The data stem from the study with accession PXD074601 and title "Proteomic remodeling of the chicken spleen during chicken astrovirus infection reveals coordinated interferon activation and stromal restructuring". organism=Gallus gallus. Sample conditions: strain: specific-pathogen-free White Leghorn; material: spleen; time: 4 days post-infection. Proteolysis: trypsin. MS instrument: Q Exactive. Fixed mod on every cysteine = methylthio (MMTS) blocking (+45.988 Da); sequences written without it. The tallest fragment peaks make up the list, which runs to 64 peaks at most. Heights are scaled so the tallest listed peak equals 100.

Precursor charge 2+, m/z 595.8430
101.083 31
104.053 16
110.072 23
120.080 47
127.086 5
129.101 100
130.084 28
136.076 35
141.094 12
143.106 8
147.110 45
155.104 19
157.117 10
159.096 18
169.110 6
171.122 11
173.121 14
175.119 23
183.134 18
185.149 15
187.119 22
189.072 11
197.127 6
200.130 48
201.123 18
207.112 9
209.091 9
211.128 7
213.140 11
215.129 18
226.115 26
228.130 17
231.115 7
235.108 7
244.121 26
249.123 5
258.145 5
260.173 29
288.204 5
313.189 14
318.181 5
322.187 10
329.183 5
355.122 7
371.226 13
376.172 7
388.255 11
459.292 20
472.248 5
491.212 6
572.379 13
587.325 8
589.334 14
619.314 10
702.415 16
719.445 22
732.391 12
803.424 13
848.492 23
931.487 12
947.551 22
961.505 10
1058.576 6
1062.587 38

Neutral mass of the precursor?
The calculation (m/z − 1.00728) × 2 returns 1189.671 Da.

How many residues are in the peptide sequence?
10 residues.

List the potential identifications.
KDVEFLAQLK, probability 0.99

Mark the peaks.
120.080 immonium F; 129.101 y1-H2O; 130.084 y1-NH3; 147.110 y1; 226.115 b2-H2O; 313.189 internal LAQ; 371.226 y3-NH3; 388.255 y3; 459.292 y4; 472.248 b4; 491.212 internal DVEF; 572.379 y5; 587.325 precursor-NH3 2+; 619.314 b5; 702.415 y6-NH3; 719.445 y6; 732.391 b6; 803.424 b7; 848.492 y7; 931.487 b8; 947.551 y8; 1062.587 y9

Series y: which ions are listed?
y1, y3, y4, y5, y6, y7, y8 and y9.

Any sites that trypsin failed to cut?
The enzyme failed to cut after K1, giving a count of 1.

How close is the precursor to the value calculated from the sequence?
Since the calculated m/z is 595.8426, the error works out to +0.6 ppm.

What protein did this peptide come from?
Phosphatidylinositol 5-phosphate 4-kinase type-2 alpha (PIP4K2A, Q5F356), residues 260 to 269.